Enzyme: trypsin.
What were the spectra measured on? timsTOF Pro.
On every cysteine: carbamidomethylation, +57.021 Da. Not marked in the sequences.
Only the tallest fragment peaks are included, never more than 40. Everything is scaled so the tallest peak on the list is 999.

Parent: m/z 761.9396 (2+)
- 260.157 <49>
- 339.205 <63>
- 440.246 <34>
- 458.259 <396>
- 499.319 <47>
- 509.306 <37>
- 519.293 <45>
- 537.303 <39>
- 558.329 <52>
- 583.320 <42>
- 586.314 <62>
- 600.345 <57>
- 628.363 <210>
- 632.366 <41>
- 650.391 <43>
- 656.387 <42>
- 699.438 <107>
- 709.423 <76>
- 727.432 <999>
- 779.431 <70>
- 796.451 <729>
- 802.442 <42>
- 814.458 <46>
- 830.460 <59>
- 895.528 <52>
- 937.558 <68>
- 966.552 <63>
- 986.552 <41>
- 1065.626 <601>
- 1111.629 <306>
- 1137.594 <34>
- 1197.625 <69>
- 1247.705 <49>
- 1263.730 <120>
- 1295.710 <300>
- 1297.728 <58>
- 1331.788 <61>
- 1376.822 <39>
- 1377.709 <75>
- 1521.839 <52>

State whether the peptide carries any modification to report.
Negative.

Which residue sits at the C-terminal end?
Glutamine (Q).

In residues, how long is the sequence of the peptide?
Its length is 14 residues.

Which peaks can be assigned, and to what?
[(260.157, "y2"), (440.246, "y4-H2O"), (458.259, "y4"), (537.303, "internal PLQPT"), (586.314, "y5"), (628.363, "b6"), (632.366, "b12(2+)"), (699.438, "a7"), (709.423, "b7-H2O"), (727.432, "b7"), (779.431, "y7-NH3"), (796.451, "y7"), (895.528, "y8"), (937.558, "b9"), (966.552, "y9"), (1065.626, "b10"), (1263.730, "b12"), (1376.822, "b13")]

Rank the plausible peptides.
KSEVLAVPLQPTLQ - near certain, 99%